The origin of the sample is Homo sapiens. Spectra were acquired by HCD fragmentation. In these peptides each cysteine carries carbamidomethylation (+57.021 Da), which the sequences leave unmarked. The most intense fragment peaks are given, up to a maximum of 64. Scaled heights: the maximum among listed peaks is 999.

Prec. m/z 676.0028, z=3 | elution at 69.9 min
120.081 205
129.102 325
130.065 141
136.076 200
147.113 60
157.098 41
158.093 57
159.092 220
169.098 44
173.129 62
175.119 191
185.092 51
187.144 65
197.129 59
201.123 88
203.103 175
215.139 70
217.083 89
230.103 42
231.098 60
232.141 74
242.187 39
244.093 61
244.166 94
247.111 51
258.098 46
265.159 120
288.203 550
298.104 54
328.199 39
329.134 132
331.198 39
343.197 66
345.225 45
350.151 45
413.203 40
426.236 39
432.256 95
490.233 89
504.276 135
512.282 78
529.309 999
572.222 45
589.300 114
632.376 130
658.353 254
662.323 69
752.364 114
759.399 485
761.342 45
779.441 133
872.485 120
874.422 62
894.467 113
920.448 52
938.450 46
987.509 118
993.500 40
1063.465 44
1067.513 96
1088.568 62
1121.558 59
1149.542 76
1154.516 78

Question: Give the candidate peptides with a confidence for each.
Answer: VDKM(ox)VYWTDITEPSIGR
Confidence: 99%

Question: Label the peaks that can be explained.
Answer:
m/z 529.309: y5
m/z 759.399: y7
m/z 658.353: y6
m/z 159.092: W immonium
m/z 136.076: Y immonium
m/z 175.119: y1
m/z 203.103: int. TE-CO
m/z 265.159: y5++
m/z 872.485: y8
m/z 987.509: y9
m/z 589.300: b5
m/z 752.364: b6
m/z 432.256: y4
m/z 490.233: b4
m/z 217.083: int. TD
m/z 201.123: int. SI
m/z 512.282: y5-NH3
m/z 1154.516: b9
m/z 232.141: y2
m/z 215.139: int. IT
m/z 343.197: b3
m/z 187.144: int. IT-CO
m/z 173.129: int. SI-CO
m/z 1088.568: y10
m/z 231.098: int. TE
m/z 197.129: int. IT-H2O
m/z 158.093: y1-NH3
m/z 247.111: int. M(ox)V
m/z 185.092: int. PS
m/z 938.450: b7
m/z 345.225: y3
m/z 350.151: int. YW
m/z 157.098: int. PS-CO
m/z 426.236: b4-CH4SO
m/z 328.199: y3-NH3

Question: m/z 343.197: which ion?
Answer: The m/z 343.197 peak is b3, meaning the first 3 residues (VDK), charge 1+.

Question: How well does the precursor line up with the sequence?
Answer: Computed m/z 676.0032, giving -0.6 ppm error.

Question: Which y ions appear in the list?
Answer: y1, y2, y3, y4, y5, y6, y7, y8, y9 and y10.